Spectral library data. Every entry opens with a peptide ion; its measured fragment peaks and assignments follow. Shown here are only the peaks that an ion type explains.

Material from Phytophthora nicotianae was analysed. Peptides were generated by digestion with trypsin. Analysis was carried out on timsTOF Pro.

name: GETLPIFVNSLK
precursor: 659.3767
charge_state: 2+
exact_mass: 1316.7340
moz: [270.112,288.121,383.194,401.205,560.344,707.413,820.502,917.549,1030.645,1131.683]
RelativeIntensity: [7,4,2,2,2,8,7,100,2,3]
assignment: ["b3-H2O","b3","b4-H2O","b4","y5","y6","y7","y8","y9","y10"]
Confidence: 99%